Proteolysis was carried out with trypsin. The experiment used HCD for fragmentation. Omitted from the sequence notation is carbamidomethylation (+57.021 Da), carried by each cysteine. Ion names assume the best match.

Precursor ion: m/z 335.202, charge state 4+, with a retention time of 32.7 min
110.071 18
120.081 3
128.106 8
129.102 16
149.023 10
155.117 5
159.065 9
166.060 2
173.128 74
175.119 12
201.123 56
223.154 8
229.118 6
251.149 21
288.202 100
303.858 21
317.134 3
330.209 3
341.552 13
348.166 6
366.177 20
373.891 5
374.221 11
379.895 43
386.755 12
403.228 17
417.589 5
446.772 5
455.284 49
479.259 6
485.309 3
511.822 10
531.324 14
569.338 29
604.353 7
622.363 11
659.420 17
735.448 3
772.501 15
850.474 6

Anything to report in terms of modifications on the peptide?
No.

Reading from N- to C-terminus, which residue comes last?
R = arginine.

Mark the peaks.
| m/z | ion |
|---|---|
| 175.119 | y1 |
| 288.202 | y2 |
| 403.228 | y3 |
| 531.324 | y4 |
| 659.420 | y5 |
| 330.209 | y5²⁺ |
| 772.501 | y6 |
| 386.755 | y6²⁺ |
| 455.284 | y7²⁺ |
| 303.858 | y7³⁺ |
| 511.822 | y8²⁺ |
| 341.552 | y8³⁺ |
| 569.338 | y9²⁺ |
| 379.895 | y9³⁺ |
| 417.589 | y10³⁺ |
| 201.123 | b2 |
| 446.772 | y7-NH3²⁺ |
| 173.128 | a2 |
| 223.154 | int. IH-CO |
| 229.118 | int. ID |
| 251.149 | int. IH |
| 366.177 | int. DIH |
| 479.259 | int. IDIH |
| 485.309 | int. LKKD |
| 110.071 | immonium H |

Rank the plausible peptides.
  SIDIHLKKDIR [0.99]

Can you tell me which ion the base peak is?
Ion y2 is the peak at m/z 288.202: the last 2 residues (IR), charge 1+.

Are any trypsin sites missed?
2: after K7 and K8.